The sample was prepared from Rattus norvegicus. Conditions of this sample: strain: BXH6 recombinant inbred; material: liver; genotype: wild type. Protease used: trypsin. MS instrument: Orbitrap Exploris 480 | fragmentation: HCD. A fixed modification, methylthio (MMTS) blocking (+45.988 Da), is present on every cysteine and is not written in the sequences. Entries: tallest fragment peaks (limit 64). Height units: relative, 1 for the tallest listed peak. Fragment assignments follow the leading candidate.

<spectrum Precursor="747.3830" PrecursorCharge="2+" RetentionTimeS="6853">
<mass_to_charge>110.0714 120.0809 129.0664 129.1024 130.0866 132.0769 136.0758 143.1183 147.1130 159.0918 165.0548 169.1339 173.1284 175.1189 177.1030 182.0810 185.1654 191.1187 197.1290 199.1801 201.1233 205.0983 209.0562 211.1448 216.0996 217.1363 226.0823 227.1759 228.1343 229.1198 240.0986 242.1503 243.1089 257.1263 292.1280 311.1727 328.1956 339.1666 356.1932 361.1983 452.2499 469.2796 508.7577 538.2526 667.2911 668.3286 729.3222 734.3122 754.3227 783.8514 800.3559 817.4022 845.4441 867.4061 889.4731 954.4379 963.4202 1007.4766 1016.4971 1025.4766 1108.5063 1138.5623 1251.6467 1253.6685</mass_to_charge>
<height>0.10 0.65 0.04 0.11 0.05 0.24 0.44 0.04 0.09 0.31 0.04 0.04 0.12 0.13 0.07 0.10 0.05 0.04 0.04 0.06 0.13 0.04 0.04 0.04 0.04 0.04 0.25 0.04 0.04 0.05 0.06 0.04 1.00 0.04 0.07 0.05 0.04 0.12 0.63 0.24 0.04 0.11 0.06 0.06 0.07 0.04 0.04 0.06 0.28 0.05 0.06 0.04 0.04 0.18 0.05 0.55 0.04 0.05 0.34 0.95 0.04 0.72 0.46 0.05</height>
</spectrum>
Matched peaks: 175.1189 [y1], 538.2526 [y4], 667.2911 [y5], 754.3227 [y6], 867.4061 [y7], 954.4379 [y8], 1025.4766 [y9], 1138.5623 [y10], 1251.6467 [y11], 243.1089 [b2], 356.1932 [b3], 469.2796 [b4], 226.0823 [b2-NH3], 339.1666 [b3-NH3], 452.2499 [b4-NH3], 328.1956 [a3], 173.1284 [int. SL-CO], 199.1801 [int. LL-CO], 201.1233 [int. SL], 227.1759 [int. LL], 242.1503 [int. QL]
Top hit: NQLLASLSECLTR (strong)
Modified residues: only the fixed ones; Calculated monoisotopic mass: 1492.7378 Da; Precursor error: +9.1 ppm; Cleavages seen: 9 of 12; Source protein: FYVE and coiled-coil domain-containing protein 1 (Fyco1, D3Z9D2); Position in protein: 352-364; Species: Rattus norvegicus; Order taken from the database: N1-Q2, C10-T12